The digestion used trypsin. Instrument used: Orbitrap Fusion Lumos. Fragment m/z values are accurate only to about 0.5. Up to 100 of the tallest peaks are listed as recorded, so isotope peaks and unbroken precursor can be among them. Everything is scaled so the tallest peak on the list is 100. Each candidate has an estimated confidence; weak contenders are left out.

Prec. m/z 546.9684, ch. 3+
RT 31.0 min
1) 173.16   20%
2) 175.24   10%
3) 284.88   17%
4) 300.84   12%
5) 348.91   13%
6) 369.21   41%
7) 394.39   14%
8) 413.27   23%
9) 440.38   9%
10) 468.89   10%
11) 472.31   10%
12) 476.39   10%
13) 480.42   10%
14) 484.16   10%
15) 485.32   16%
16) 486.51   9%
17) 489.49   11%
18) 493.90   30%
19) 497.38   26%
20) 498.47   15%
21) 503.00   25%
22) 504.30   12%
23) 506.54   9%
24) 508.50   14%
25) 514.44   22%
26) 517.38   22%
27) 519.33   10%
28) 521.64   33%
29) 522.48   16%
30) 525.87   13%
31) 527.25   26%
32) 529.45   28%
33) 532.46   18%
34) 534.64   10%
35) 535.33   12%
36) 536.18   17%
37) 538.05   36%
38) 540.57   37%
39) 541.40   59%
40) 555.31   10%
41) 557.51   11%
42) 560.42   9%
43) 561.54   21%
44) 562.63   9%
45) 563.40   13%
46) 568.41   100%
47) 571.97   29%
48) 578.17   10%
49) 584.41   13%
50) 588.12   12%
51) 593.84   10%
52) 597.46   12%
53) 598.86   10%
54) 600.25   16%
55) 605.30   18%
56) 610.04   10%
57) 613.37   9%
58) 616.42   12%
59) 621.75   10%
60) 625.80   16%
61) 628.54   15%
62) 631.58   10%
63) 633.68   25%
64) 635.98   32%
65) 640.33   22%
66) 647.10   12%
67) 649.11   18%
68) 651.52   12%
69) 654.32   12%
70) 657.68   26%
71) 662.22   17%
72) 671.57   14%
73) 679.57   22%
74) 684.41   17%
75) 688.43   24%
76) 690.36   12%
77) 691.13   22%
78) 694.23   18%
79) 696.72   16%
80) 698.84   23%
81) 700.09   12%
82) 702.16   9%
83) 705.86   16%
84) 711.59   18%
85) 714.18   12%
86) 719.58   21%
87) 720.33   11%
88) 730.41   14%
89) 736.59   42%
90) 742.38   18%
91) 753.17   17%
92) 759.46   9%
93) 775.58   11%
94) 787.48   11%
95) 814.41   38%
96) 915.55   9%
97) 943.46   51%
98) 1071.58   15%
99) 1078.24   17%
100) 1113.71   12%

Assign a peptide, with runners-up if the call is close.
AGLREGTEEKAKPPR, very strong

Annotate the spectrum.
175.24 y1, 369.21 y3, 497.38 y4, 568.41 y5, 413.27 y7++, 584.41 b6, 814.41 b8, 943.46 b9, 472.31 b9++, 1071.58 b10, 571.97 b11++, 635.98 b12++, 684.41 b13++, 527.25 b5 or b10-H2O++

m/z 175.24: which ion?
The annotation at m/z 175.24 is y1, which stands for the last residue (R), charge 1+.

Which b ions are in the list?
b6, b8, b9, b10, b11, b12 and b13.